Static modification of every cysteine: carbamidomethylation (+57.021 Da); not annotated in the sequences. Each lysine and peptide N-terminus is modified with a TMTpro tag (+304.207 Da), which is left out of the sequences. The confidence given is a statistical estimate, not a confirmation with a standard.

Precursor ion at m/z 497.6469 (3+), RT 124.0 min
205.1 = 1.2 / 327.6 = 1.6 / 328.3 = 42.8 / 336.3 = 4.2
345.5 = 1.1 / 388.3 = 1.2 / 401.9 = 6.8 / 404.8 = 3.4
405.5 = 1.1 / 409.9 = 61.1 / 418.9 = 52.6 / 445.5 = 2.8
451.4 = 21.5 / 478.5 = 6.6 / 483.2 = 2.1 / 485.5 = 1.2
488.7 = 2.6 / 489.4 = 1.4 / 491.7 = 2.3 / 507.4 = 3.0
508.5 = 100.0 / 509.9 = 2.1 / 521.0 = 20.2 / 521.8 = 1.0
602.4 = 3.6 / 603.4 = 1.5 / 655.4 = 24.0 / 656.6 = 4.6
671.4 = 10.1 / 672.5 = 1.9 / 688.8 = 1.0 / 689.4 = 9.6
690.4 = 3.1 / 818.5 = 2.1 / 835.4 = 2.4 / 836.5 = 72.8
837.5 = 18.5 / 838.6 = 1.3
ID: ILASFFGK
Assignment confidence: 99%
Mods: only the fixed ones
Error: +2.3 ppm
Intensity explained: 93%
Cleavages seen: 5 of 7
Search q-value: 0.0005
Stretches of unproven order: I1-A3
Marked peaks:
205.1 = 1.2 (?) / 327.6 = 1.6 (?) / 328.3 = 42.8 (y3^2+) / 336.3 = 4.2 (b4-H2O^2+)
345.5 = 1.1 (?) / 388.3 = 1.2 (?) / 401.9 = 6.8 (y4^2+) / 404.8 = 3.4 (?)
405.5 = 1.1 (?) / 409.9 = 61.1 (b5-H2O^2+) / 418.9 = 52.6 (b5^2+) / 445.5 = 2.8 (y5^2+)
451.4 = 21.5 (y1) / 478.5 = 6.6 (?) / 483.2 = 2.1 (?) / 485.5 = 1.2 (?)
488.7 = 2.6 (?) / 489.4 = 1.4 (?) / 491.7 = 2.3 (precursor-H2O^3+) / 507.4 = 3.0 (?)
508.5 = 100.0 (y2) / 509.9 = 2.1 (?) / 521.0 = 20.2 (b7^2+) / 521.8 = 1.0 (?)
602.4 = 3.6 (b3) / 603.4 = 1.5 (b3 isotope) / 655.4 = 24.0 (y3) / 656.6 = 4.6 (y3 isotope)
671.4 = 10.1 (b4-H2O) / 672.5 = 1.9 (b4-H2O isotope) / 688.8 = 1.0 (?) / 689.4 = 9.6 (b4)
690.4 = 3.1 (b4 isotope) / 818.5 = 2.1 (b5-H2O) / 835.4 = 2.4 (?) / 836.5 = 72.8 (b5)
837.5 = 18.5 (b5 isotope) / 838.6 = 1.3 (?)

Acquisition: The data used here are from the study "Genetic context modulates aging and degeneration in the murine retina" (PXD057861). The biological source of the sample is Mus musculus. Sample conditions: material: retina; mixed conditions: nine mouse strains at 4, 12 and 18 months, both sexes, plus pooled carrier channel. Proteolysis was carried out with trypsin. Spectra were recorded on Orbitrap Eclipse using CID fragmentation. Fragment m/z values are accurate only to about 0.5.